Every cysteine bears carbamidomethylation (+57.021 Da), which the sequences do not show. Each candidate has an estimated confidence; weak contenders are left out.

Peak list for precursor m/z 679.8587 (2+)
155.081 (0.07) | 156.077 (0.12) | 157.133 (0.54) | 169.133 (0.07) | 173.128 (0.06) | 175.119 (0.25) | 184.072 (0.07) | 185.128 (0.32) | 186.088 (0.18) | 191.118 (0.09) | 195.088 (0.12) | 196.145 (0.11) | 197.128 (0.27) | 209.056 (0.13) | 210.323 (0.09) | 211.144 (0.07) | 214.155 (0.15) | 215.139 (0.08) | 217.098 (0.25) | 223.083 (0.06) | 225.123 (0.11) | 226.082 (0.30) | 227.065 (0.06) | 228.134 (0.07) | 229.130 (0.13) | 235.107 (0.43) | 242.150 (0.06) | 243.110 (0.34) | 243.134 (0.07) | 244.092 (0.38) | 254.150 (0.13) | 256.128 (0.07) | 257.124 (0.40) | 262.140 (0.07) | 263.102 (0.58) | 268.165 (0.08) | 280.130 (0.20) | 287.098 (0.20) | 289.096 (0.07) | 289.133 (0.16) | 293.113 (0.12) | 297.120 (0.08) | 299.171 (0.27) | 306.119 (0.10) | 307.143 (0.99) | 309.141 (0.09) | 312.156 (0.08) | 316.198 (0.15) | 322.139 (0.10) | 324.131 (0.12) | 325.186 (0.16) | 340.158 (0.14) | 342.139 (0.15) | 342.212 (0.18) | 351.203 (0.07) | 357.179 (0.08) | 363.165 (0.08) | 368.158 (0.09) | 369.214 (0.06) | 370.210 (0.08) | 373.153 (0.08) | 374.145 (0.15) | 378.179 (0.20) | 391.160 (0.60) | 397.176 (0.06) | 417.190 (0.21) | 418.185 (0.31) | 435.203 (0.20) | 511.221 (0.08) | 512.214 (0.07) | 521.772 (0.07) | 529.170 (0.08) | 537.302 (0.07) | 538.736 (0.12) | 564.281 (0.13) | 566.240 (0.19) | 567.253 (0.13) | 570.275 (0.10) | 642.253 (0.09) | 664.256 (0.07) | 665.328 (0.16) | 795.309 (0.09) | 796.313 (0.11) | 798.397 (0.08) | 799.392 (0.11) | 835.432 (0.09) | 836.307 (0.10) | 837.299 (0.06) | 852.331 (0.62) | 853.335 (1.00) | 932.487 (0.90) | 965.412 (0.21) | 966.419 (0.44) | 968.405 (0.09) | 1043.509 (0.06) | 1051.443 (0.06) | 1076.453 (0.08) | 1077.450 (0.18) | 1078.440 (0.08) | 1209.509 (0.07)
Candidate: AINQPGLTSVACK
Confidence in the match: very strong, 99%
Modified residues: only the fixed ones
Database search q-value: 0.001
Precursor neutral mass: 1357.703 Da
Order not shown by the fragments: A1-I2, G6-L7, S9-V10, C12-K13
Peak identities: 157.133 a2 | 185.128 b2 | 268.165 int(PGL) | 289.133 y2-H2O | 299.171 b3 | 307.143 y2 | 340.158 int(NQP) | 369.214 int(PGLT) | 378.179 y3 | 521.772 y10-H2O++ | 564.281 y5 | 665.328 y6 | 835.432 y8 | 932.487 y9 | 1043.509 y10-NH3

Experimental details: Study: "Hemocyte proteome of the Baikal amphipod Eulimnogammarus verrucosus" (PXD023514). Experimental condition: organism: Eulimnogammarus verrucosus; material: hemocytes. Proteins were digested with trypsin. Instrument used: Q Exactive.